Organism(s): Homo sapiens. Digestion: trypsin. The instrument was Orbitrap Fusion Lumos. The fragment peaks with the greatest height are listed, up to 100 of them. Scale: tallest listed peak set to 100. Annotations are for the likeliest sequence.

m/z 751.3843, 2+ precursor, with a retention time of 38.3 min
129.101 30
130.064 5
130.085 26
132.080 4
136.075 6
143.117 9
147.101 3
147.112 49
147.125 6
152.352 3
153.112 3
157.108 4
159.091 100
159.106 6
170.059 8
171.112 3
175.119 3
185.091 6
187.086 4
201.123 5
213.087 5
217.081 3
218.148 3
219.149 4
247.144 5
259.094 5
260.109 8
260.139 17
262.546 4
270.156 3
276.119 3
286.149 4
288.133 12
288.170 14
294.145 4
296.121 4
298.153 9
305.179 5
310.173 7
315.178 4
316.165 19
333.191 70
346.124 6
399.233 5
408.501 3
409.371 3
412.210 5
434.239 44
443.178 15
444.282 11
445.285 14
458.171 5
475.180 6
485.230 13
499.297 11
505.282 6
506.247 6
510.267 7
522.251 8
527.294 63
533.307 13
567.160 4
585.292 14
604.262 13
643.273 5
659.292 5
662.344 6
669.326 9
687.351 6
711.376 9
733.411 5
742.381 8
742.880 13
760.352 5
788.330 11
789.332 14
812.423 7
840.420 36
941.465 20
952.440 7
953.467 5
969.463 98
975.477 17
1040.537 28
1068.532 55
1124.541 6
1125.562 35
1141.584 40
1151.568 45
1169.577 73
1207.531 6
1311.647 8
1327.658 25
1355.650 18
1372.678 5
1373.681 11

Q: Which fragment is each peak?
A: 159.091 Imm-W; 969.463 b8; 1169.577 b10; 333.191 y2; 527.294 b4; 1068.532 b9; 147.112 y1; 1151.568 b10-H2O; 434.239 y3; 1141.584 a10; 840.420 b7; 129.101 y1-H2O; 1040.537 a9; 130.085 y1-NH3; 1327.658 y11-H2O; 941.465 a8; 316.165 y2-NH3; 1355.650 b11; 260.139 int(TW-CO); 975.477 y8; 443.178 int(PSEE); 585.292 b10²⁺; 742.880 precursor-H2O²⁺ 13C; 533.307 y4; 485.230 b8²⁺; 288.133 int(TW); 499.297 a4; 711.376 b6; 669.326 b11-H2O²⁺; 742.381 precursor-H2O²⁺; 812.423 a7; 952.440 b8-NH3; 510.267 b4-NH3; 185.091 int(PS); 346.124 int(SEE); 662.344 y5; 399.233 b3; 259.094 int(EE); 201.123 int(VT); 315.178 y2-H2O; 286.149 b2; 217.081 int(SE)

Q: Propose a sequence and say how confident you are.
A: RELQPSEEVTWK (99%)